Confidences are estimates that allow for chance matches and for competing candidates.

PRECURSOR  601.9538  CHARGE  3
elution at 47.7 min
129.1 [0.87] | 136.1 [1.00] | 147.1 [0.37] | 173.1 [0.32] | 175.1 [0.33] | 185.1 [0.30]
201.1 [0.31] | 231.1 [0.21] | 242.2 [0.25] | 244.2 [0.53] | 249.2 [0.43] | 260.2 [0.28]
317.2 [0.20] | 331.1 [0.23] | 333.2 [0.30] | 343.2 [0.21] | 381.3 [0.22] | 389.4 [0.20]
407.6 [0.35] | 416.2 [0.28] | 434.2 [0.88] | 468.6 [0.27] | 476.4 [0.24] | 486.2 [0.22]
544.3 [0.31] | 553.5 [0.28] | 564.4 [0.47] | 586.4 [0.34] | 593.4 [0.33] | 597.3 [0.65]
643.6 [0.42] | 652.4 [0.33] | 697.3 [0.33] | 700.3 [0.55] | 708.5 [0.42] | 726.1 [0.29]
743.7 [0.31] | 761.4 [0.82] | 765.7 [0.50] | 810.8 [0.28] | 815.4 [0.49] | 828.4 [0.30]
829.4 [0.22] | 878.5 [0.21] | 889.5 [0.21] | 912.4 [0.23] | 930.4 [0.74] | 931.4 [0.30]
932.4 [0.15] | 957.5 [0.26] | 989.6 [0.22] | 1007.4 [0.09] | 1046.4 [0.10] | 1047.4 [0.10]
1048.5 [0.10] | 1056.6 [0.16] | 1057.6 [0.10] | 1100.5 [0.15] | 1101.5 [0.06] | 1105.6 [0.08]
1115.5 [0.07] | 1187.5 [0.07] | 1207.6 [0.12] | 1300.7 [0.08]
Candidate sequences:
1. KLLMM(+15.99)AGIDDCYTSAR 80%
2. KLLM(+15.99)MAGIDDCYTSAR 20%
The fragments leave the site open.
Observed mass: 1802.840 Da
Explained peaks (first sequence):
129.1 [0.87] (?) | 136.1 [1.00] (Y immonium) | 147.1 [0.37] (?) | 173.1 [0.32] (?) | 175.1 [0.33] (y1) | 185.1 [0.30] (?)
201.1 [0.31] (?) | 231.1 [0.21] (?) | 242.2 [0.25] (b2) | 244.2 [0.53] (?) | 249.2 [0.43] (?) | 260.2 [0.28] (?)
317.2 [0.20] (b5++) | 331.1 [0.23] (?) | 333.2 [0.30] (y3) | 343.2 [0.21] (?) | 381.3 [0.22] (b7++) | 389.4 [0.20] (?)
407.6 [0.35] (?) | 416.2 [0.28] (y4-H2O) | 434.2 [0.88] (y4) | 468.6 [0.27] (?) | 476.4 [0.24] (?) | 486.2 [0.22] (b4 or b9-H2O++)
544.3 [0.31] (?) | 553.5 [0.28] (?) | 564.4 [0.47] (?) | 586.4 [0.34] (y11++) | 593.4 [0.33] (?) | 597.3 [0.65] (y5)
643.6 [0.42] (?) | 652.4 [0.33] (?) | 697.3 [0.33] (?) | 700.3 [0.55] (y6) | 708.5 [0.42] (?) | 726.1 [0.29] (?)
743.7 [0.31] (?) | 761.4 [0.82] (b7) | 765.7 [0.50] (?) | 810.8 [0.28] (?) | 815.4 [0.49] (y7) | 828.4 [0.30] (?)
829.4 [0.22] (?) | 878.5 [0.21] (?) | 889.5 [0.21] (?) | 912.4 [0.23] (y8-H2O) | 930.4 [0.74] (y8) | 931.4 [0.30] (y8 isotope)
932.4 [0.15] (?) | 957.5 [0.26] (?) | 989.6 [0.22] (b9) | 1007.4 [0.09] (?) | 1046.4 [0.10] (?) | 1047.4 [0.10] (?)
1048.5 [0.10] (?) | 1056.6 [0.16] (?) | 1057.6 [0.10] (?) | 1100.5 [0.15] (y10) | 1101.5 [0.06] (y10 isotope) | 1105.6 [0.08] (?)
1115.5 [0.07] (?) | 1187.5 [0.07] (?) | 1207.6 [0.12] (b11) | 1300.7 [0.08] (y12-H2O)

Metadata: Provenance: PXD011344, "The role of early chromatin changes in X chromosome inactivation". Sample source (organism): Mus musculus. Proteolysis: trypsin. Setup: Orbitrap Fusion, HCD. MS2 resolution: low (0.5 m/z tolerance).